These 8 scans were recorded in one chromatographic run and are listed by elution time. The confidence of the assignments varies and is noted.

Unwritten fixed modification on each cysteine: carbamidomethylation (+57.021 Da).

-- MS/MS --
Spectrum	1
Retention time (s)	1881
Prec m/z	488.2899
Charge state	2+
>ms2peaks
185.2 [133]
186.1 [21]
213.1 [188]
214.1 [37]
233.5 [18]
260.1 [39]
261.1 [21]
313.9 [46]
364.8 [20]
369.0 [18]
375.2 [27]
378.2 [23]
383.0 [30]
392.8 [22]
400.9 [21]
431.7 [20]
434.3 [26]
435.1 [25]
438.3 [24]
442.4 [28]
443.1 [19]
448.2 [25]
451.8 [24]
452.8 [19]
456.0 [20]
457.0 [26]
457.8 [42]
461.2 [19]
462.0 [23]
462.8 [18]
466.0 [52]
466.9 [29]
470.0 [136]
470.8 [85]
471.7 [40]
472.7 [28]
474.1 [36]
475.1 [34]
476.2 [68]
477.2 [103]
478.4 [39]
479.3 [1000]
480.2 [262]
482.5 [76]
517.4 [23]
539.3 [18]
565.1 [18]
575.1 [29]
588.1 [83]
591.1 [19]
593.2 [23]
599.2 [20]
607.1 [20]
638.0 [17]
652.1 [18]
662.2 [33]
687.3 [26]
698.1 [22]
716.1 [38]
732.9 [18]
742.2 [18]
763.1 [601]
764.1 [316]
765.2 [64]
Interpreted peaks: [(260.1, "y2"), (375.2, "y3"), (575.1, "y5"), (662.2, "y6"), (763.1, "y7"), (213.1, "b2"), (313.9, "b3"), (400.9, "b4"), (716.1, "b7"), (383.0, "b4-H2O"), (185.2, "a2"), (479.3, "precursor-H2O 2+"), (764.1, "y7 iso1")]
Peptide call: IVTSTVDIK 0.85
Theoretical neutral mass: 974.5648 Da
Backbone bonds with an ion: 5 of 8
Stretches of unproven order: I1-V2, T5-V6, I8-K9

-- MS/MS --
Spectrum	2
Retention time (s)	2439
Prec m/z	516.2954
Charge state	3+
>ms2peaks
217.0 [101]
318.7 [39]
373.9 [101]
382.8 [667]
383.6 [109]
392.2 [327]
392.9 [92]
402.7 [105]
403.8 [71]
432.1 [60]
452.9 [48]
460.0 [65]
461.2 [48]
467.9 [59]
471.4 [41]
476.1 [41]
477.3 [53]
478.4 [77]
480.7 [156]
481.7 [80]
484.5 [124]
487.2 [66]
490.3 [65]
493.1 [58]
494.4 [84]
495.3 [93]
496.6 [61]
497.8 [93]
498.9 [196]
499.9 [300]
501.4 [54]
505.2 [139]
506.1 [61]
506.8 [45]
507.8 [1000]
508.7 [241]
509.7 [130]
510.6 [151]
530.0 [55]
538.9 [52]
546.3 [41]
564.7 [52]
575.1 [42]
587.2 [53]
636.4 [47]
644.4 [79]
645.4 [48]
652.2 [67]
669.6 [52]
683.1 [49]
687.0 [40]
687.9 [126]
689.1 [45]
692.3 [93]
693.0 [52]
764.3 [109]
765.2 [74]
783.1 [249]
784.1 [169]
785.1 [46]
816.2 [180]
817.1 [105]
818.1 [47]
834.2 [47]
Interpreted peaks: [(392.2, "y7 2+"), (687.9, "y12 2+"), (636.4, "b6"), (764.3, "b7"), (382.8, "b7 2+"), (480.7, "b9 2+"), (687.0, "b13 2+"), (373.9, "b7-H2O 2+"), (495.3, "a5"), (510.6, "precursor-H2O 3+")]
Peptide call: ATRPPLQPVDPLSR 0.35

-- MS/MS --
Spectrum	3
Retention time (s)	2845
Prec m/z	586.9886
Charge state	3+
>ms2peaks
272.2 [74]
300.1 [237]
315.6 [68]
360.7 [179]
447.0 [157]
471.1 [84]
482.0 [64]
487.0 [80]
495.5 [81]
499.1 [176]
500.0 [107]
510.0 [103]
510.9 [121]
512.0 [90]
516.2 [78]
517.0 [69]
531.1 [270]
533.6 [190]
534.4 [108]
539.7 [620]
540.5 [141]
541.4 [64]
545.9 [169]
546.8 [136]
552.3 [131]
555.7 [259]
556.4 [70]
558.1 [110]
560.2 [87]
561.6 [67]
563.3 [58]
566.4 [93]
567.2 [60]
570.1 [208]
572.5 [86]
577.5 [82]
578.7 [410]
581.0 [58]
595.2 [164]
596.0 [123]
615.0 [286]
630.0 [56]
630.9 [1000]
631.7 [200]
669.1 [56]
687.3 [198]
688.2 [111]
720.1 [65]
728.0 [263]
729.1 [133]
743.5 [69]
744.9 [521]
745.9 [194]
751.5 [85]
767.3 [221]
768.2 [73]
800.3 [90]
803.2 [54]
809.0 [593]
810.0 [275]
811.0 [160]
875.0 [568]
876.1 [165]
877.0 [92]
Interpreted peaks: [(545.9, "y10 2+"), (630.9, "y12 2+"), (687.3, "y13 2+"), (744.9, "y14 2+"), (809.0, "y15 2+"), (539.7, "y15 3+"), (499.1, "b5"), (552.3, "b6-H2O")]
Peptide call: AAQDIAVADLAPTHPIR 0.99
Theoretical neutral mass: 1757.9424 Da
Backbone bonds with an ion: 5 of 16
Stretches of unproven order: A6-V7, A8-R17

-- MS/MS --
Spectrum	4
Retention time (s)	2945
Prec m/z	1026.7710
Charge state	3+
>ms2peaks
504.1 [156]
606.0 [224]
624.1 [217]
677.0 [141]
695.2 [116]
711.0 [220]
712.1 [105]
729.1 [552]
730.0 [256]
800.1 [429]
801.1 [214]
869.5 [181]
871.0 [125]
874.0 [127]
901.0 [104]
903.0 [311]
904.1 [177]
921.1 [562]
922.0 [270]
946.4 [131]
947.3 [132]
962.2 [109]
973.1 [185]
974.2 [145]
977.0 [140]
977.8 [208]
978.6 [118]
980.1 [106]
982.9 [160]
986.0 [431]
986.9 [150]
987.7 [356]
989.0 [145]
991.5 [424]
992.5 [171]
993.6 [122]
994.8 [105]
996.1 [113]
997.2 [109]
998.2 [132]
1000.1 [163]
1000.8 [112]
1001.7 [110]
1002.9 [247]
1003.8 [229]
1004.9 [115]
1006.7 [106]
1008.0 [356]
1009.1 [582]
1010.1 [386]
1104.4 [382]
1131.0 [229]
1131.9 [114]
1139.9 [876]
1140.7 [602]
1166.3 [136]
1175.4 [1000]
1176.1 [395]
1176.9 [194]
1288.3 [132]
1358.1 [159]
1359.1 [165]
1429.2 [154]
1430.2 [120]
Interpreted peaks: [(504.1, "y5"), (729.1, "y7"), (800.1, "y8"), (871.0, "y9"), (921.1, "b8"), (1104.4, "b20 2+"), (1139.9, "b21 2+"), (1175.4, "b22 2+"), (1288.3, "b24 2+"), (1131.0, "b21-H2O 2+"), (1166.3, "b22-H2O 2+"), (730.0, "y7 iso1"), (801.1, "y8 iso1"), (922.0, "b8 iso1")]
Peptide call: TETETETEPESEETADVEEAAAPQPETAS 0.60

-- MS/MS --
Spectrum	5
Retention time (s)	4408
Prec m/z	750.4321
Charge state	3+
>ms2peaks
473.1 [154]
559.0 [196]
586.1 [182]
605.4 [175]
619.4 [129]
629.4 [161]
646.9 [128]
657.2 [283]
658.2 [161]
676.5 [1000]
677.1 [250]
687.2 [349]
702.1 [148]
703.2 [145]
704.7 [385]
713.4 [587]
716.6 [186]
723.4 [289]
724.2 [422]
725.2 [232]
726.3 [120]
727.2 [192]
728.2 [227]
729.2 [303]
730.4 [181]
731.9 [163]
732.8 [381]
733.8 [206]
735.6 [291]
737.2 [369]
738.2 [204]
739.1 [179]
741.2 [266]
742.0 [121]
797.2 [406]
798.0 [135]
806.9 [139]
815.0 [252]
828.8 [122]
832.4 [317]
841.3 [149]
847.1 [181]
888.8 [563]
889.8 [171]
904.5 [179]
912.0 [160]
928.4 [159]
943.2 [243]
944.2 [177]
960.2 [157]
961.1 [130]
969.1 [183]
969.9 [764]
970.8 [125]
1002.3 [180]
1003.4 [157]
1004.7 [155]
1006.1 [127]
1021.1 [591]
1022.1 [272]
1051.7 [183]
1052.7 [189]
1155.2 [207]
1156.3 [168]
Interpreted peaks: no ion series assigned
Peptide call: unidentified

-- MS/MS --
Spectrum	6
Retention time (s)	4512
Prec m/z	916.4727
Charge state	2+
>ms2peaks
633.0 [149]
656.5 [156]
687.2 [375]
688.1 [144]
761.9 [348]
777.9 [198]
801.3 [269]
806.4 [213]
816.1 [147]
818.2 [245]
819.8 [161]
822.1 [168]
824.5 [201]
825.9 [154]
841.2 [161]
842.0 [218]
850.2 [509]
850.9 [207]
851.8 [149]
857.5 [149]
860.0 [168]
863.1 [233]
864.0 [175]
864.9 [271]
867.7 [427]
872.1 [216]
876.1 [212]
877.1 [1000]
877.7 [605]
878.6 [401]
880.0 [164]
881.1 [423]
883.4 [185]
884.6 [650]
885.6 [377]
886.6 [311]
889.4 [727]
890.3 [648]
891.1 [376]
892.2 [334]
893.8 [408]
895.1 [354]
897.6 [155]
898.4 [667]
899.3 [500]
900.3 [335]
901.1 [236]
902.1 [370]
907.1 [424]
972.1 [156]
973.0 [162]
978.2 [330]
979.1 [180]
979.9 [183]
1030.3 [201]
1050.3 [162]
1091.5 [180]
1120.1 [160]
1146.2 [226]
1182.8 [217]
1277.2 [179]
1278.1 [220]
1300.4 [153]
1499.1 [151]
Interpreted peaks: no ion series assigned
Peptide call: not identified

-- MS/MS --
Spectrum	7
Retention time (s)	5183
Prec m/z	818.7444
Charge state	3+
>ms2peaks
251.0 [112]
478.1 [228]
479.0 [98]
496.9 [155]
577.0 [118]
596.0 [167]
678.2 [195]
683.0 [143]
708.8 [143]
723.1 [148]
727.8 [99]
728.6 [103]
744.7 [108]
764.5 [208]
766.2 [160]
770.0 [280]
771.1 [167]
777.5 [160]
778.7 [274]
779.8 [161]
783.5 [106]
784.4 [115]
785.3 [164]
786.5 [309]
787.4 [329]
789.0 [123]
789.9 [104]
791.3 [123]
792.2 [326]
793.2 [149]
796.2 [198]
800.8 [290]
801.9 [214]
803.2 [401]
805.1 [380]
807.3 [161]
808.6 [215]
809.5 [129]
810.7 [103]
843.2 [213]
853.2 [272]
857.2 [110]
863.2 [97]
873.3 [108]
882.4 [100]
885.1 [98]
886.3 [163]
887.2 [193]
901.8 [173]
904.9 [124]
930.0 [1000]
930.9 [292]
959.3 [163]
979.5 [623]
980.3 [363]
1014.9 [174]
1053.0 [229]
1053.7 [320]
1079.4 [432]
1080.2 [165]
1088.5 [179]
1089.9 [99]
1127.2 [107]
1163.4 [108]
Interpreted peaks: [(785.3, "y13 2+"), (930.0, "y16 2+"), (979.5, "y17 2+"), (1053.0, "y18 2+"), (1088.5, "y19 2+"), (786.5, "b14 2+"), (1089.9, "b19 2+"), (843.2, "y14 2+ or b15 2+")]
Peptide call: DYAFVSSDYPVILTLEDHLTR 0.90
Theoretical neutral mass: 2453.2115 Da
Backbone bonds with an ion: 7 of 20
Stretches of unproven order: D1-Y2, S6-D8, Y9-T14, L15-L19, T20-R21

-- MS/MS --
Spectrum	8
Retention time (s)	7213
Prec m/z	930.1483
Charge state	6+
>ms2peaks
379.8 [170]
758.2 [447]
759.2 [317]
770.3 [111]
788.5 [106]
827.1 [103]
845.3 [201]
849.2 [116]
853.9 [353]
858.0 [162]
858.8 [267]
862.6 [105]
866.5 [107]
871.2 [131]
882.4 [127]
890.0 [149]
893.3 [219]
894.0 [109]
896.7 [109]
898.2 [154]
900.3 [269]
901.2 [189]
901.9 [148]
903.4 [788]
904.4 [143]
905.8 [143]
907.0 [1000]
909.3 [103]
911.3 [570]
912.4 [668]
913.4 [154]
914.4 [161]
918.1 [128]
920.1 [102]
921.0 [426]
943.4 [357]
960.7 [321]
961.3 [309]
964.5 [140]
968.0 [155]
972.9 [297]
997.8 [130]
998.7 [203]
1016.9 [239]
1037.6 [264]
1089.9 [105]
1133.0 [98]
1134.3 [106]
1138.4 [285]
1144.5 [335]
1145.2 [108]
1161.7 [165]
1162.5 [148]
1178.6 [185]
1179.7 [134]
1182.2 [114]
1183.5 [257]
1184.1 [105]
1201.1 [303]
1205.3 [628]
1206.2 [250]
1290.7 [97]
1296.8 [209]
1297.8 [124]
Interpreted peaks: no ion series assigned
Peptide call: no confident match

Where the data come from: Digestion: trypsin. Method used for fragmentation: CID. Fragment masses are of low resolution, good to about 0.5 m/z.